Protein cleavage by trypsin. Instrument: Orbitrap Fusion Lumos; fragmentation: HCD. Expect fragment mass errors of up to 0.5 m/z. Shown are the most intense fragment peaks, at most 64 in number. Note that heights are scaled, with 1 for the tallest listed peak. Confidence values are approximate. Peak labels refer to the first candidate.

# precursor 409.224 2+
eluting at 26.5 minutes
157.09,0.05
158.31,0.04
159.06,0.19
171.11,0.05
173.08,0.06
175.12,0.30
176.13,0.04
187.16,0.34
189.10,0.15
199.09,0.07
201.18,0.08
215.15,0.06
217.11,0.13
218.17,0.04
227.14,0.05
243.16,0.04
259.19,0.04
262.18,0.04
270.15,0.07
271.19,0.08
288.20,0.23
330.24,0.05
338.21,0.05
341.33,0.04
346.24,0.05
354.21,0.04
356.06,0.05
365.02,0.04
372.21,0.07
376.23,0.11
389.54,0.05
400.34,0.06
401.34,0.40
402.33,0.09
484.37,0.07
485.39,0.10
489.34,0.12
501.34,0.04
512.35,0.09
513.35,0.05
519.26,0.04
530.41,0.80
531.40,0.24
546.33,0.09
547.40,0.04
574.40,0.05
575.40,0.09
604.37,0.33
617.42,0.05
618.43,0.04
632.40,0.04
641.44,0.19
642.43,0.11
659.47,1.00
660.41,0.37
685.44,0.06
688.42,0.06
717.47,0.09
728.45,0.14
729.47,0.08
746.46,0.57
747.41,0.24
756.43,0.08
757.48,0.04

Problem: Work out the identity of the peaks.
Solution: {"175.12": "y1", "401.34": "y3", "530.41": "y4", "659.47": "y5", "330.24": "y5++", "746.46": "y6", "159.06": "b2", "641.44": "y5-H2O", "728.45": "y6-H2O", "288.20": "b3 or y2", "512.35": "y4-H2O or b5-H2O", "402.33": "y3 isotope", "531.40": "y4 isotope", "660.41": "y5 isotope", "747.41": "y6 isotope"}

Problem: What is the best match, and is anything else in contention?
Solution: ASEELIR
Estimated confidence: 99%

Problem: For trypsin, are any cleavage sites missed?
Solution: None were missed.

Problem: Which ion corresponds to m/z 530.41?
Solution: The peak at m/z 530.41 is the ion y4, which here means the last 4 residues (ELIR), charge 1+.

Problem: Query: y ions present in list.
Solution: y1, y3, y4, y5 and y6.